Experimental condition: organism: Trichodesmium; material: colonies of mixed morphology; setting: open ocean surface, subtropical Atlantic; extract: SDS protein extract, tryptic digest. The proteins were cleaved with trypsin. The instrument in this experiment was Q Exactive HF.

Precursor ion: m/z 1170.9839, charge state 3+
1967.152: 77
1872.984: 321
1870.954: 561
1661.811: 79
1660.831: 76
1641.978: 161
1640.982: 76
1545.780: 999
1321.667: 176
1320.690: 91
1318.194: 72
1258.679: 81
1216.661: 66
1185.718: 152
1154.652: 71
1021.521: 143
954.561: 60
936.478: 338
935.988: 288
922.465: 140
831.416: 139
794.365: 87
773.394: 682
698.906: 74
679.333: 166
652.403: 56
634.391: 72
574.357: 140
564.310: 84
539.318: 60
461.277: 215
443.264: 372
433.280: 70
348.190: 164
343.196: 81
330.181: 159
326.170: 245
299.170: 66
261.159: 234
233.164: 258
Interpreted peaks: 233.164 (a2), 261.159 (b2), 299.170 (internal QGL), 326.170 (internal PLD), 330.181 (b3-18), 343.196 (internal IQT), 348.190 (b3), 433.280 (a4), 443.264 (b4-18), 461.277 (b4), 539.318 (internal PVIQT), 564.310 (y4), 574.357 (b5), 652.403 (internal PVIQTL), 679.333 (y5), 698.906 (b13-18^2), 773.394 (y13^2), 794.365 (y6), 922.465 (y7), 935.988 (y16^2), 1021.521 (y8), 1185.718 (b11), 1320.690 (y11), 1545.780 (y13), 1640.982 (b15), 1660.831 (y14), 1870.954 (y16)
ID: FISLISSKPVIQTLLPLDPQGLEVKDDEIFR
Probability: 0.90
Other candidates: -
Modified residues: none
Formula: C162H264N38O48
Monoisotopic mass: 3509.9385 Da
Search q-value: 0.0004
Observed mass: 3509.930 Da
Order taken from the database: F1-I2, S6-I11, Q12-L15, P16-L17, P19-Q20, G21-E23, E28-R31